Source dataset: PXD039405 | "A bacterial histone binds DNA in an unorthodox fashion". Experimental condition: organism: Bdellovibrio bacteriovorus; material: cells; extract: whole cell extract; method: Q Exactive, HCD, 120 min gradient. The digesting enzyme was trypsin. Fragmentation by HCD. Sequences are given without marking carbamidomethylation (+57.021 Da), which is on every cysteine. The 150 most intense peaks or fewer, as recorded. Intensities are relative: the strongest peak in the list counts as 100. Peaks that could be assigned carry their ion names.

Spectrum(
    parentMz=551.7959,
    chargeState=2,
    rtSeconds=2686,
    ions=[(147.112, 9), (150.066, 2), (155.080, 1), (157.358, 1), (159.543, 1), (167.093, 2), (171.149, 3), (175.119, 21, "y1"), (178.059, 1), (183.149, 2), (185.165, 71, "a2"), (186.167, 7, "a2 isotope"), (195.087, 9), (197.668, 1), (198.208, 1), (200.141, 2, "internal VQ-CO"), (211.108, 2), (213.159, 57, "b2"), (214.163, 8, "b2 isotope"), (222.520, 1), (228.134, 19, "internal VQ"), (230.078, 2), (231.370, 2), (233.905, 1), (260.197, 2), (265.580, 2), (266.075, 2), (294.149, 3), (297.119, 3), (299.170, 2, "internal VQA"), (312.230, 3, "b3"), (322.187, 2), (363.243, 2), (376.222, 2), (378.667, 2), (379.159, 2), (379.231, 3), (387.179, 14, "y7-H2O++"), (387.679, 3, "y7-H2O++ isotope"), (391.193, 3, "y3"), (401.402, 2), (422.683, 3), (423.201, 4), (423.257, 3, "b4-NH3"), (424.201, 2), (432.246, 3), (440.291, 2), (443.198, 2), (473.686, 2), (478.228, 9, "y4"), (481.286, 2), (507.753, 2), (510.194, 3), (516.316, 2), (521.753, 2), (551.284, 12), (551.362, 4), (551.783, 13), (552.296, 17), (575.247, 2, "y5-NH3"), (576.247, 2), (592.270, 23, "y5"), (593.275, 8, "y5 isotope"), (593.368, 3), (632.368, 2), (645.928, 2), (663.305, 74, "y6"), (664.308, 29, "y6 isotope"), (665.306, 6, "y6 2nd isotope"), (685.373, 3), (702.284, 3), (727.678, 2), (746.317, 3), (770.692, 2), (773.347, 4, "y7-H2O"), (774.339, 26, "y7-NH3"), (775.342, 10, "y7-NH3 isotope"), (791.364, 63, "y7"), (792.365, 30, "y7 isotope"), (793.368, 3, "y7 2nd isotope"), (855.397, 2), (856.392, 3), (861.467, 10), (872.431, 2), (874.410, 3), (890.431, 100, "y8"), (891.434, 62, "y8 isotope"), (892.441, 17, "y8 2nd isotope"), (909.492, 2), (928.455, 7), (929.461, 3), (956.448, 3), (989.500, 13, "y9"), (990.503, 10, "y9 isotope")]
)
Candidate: IVVQANSTDR
Confidence: 0.99
Elemental formula: C45H79N15O17 | Calculated monoisotopic mass: 1101.5778 Da | Mass error: -0.5 ppm | Bond coverage: 8 of 9 | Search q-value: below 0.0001 | Observed mass: 1101.577 Da | Residues whose order the peaks leave open: T8-D9